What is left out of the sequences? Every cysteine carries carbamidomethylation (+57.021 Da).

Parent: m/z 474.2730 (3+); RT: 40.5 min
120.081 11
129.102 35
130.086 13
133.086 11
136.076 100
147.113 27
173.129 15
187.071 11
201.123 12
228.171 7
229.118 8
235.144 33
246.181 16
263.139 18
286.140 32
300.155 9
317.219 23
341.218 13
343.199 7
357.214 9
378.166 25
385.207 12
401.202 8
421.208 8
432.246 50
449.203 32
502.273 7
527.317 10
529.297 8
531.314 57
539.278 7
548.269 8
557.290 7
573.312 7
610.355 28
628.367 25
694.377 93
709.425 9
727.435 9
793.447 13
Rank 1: VKDLATVYVDAVK, 99%
Molecular formula: C65H109N15O20 | Calculated monoisotopic mass: 1419.7973 Da | Error: -0.1 ppm | Matched intensity: 90% | Cleavages seen: 10 of 12 | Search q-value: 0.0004
What each peak is: y1 at 147.113 | y2 at 246.181 | y3 at 317.219 | y4 at 432.246 | y5 at 531.314 | y6 at 694.377 | y7 at 793.447 | b2 at 228.171 | b3 at 343.199 | b5 at 527.317 | b6 at 628.367 | b7 at 727.435 | y1-H2O at 129.102 | y1-NH3 at 130.086 | b6-H2O at 610.355 | b7-H2O at 709.425 | int TV-CO at 173.129 | int DA at 187.071 | int TV at 201.123 | int DL at 229.118 | int VY-CO at 235.144 | int VY at 263.139 | int VDA at 286.140 | int DLA at 300.155 | int KDL at 357.214 | int YVD at 378.166 | int VDAV at 385.207 | int DLAT at 401.202 | int YVDA at 449.203 | imm Y at 136.076

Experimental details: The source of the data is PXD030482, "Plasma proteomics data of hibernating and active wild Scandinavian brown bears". The sample material stems from Ursus arctos arctos. The sample: material: blood plasma (EDTA); extract: 50K MWCO filter permeate. Protein digestion was performed with trypsin. Precursors were fragmented using HCD; instrument: Q Exactive HF.